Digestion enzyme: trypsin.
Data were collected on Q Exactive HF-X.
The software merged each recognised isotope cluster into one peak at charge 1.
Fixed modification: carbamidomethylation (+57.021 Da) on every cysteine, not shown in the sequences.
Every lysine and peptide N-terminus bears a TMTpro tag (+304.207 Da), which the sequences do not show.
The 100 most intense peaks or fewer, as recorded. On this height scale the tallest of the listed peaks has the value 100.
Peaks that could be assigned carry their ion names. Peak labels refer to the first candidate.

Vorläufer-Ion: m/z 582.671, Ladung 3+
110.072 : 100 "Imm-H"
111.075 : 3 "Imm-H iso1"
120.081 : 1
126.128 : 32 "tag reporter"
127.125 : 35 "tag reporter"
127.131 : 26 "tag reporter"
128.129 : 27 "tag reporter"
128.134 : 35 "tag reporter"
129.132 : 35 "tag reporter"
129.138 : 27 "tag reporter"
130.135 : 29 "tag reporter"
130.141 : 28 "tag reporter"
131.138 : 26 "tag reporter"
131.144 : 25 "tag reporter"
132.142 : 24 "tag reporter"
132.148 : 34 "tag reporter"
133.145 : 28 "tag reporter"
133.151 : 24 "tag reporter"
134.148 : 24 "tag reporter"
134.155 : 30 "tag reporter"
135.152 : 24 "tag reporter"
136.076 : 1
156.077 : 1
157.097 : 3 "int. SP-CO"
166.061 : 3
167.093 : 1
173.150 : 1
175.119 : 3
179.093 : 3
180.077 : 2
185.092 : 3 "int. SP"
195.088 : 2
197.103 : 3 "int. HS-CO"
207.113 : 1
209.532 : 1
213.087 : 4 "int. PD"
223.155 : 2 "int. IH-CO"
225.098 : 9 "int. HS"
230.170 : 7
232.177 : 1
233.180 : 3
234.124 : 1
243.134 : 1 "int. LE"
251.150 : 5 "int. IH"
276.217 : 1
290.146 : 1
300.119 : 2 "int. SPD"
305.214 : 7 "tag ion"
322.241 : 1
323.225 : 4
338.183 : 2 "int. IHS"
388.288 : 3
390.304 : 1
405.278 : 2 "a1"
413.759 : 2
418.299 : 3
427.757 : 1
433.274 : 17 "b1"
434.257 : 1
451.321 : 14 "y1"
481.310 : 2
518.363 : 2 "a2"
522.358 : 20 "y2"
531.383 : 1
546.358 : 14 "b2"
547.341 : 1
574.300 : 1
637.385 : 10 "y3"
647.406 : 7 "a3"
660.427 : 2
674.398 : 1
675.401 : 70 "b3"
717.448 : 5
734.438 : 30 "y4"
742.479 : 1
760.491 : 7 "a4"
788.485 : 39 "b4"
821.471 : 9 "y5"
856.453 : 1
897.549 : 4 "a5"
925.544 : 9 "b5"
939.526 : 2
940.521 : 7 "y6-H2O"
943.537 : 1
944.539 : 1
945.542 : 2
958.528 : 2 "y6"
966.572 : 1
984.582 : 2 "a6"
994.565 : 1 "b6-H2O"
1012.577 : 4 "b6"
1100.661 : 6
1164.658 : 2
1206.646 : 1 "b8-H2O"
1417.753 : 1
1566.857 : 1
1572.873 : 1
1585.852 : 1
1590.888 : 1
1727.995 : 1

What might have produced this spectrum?
QLEIHSPDAK (99%)

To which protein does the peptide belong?
Beta-1-syntrophin (SNTB1, Q13884), residues 264 to 273.

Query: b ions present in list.
b1, b2, b3, b4, b5 and b6.

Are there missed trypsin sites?
Zero.